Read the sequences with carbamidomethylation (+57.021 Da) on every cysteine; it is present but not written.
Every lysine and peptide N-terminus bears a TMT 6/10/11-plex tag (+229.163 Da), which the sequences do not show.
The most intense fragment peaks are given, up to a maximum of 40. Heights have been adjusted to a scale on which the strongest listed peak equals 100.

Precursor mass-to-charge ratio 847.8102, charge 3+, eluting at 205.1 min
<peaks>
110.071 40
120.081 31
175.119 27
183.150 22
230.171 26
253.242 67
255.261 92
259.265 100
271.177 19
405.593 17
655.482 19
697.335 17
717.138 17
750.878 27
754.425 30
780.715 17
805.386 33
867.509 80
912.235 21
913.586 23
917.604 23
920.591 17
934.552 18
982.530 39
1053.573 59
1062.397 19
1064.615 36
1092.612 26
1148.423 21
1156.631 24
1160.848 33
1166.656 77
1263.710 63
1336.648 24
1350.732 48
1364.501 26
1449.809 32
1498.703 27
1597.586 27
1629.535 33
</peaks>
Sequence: KNDFEVSPLADIFVGYIR
Certainty: 0.99
Modifications: only the fixed ones
Elemental formula: C113[13C]8H187N25[15N]2O32
Monoisotopic mass: 2540.4045 Da
Precursor mass error: +1.7 ppm
Bond coverage: 9 of 17
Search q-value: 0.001
What each peak is:
m/z 175.119: y1
m/z 754.425: y6
m/z 867.509: y7
m/z 982.530: y8
m/z 1053.573: y9
m/z 1166.656: y10
m/z 1263.710: y11
m/z 1350.732: y12
m/z 1449.809: y13
m/z 1092.612: b5
m/z 271.177: y2-NH3
m/z 1064.615: a5
m/z 120.081: immonium F
m/z 230.171: whole tag

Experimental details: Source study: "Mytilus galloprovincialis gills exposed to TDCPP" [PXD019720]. Sample source (organism): Mytilus galloprovincialis. Sample details: run type: fraction series; material: gills; mixed conditions: control, solvent control (acetone) and TDCPP 10 µg/L at 7 and 28 days; extract: high pH reversed-phase peptide fraction; fraction: fraction 7. Protein cleavage by trypsin. Data were collected on LTQ Orbitrap Elite.